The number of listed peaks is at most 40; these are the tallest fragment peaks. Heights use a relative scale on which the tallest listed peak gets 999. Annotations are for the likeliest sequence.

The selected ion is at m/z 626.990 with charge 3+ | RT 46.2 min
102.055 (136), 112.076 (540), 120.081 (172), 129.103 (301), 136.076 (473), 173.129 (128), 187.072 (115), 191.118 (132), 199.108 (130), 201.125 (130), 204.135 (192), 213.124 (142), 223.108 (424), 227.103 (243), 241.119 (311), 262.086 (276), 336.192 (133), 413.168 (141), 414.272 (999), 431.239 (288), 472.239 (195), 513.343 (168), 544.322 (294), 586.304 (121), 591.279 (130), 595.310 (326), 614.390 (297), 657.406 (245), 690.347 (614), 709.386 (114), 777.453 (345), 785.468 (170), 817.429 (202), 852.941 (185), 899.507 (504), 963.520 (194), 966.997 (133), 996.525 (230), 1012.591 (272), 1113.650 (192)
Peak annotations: [(204.135, "y2 +GK"), (414.272, "y4 +PL"), (513.343, "y5 +V"), (614.390, "y6 +T"), (777.453, "y7 +Y"), (963.520, "y9 +GE"), (595.310, "y11++ +PE"), (591.279, "b5"), (690.347, "b6 +V"), (129.103, "y1-H2O"), (586.304, "y11-H2O++"), (223.108, "b4-NH3++"), (191.118, "a2"), (173.129, "int. TV-CO"), (187.072, "int. EG"), (199.108, "int. PE-CO"), (201.125, "int. TV"), (227.103, "int. PE"), (413.168, "int. PEGE"), (472.239, "int. KDEV"), (102.055, "Imm-E"), (120.081, "Imm-F"), (136.076, "Imm-Y")]
Plausible peptides:
1. AFKDEVPEGEYTVPLGK: 99%
Calculated mass: 1877.9411 Da | Bond coverage: 8 of 16 | Protein: Alpha-ketoacid dehydrogenase subunit beta (KB449_11985, A0ABT6TFT4) | Location: 179-195 | Measured neutral mass: 1877.948 Da | Residues whose order the peaks leave open: A1-E5, P7-E8, G9-E10, P14-L15, G16-K17

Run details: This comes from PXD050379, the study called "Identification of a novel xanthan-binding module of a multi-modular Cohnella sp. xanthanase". Taxon: Cohnella sp. Experimental condition: strain: 56 VKM B-36720; genome: JAZDQE000000000; material: culture supernatant (secretome); extract: in-gel tryptic digest. The digestion used trypsin. The mass spectrometer used was Q Exactive HF, with HCD as the fragmentation method.